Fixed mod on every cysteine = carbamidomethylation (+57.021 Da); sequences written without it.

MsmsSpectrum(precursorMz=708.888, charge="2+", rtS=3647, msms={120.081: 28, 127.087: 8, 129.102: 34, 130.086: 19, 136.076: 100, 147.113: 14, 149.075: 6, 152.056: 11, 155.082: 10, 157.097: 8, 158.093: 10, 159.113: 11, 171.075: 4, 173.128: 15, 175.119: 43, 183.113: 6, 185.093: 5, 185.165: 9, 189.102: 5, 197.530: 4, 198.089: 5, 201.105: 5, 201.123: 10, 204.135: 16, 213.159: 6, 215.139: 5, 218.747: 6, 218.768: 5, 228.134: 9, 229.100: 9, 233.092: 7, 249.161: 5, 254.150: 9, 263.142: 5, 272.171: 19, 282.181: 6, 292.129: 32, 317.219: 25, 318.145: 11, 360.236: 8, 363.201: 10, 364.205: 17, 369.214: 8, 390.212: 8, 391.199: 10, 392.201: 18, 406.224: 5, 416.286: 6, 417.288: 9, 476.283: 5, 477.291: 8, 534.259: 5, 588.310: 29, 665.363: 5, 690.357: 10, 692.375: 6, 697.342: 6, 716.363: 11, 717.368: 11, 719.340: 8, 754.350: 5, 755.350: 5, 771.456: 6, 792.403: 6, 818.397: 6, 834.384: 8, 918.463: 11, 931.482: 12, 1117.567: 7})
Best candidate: LSVSVLVEDDGKR [0.99]
Modifications: none
Bond coverage: 6 of 12
Source protein: Modulator of DNA gyrase (tldD, B4EX37)
Observed mass: 1415.761 Da
Order not fixed by the main ion series: L1-S2, V3-V5, E8-D10, G11-K12
Identified fragments:
- 175.119: y1
- 173.128: a2
- 931.482: y8
- 201.123: b2
- 158.093: y1-17
- 369.214: b4-18
- 360.236: y3
- 719.340: y6
- 282.181: b3-18
- 818.397: y7
- 183.113: b2-18

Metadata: The study's record names Candida albicans and Proteus mirabilis HI4320. Recorded for this sample: strain: HI4320; medium: KBM cell culture medium; treatment: none (unconditioned medium); time: 5 h. Digested with trypsin. The data come from Q Exactive HF.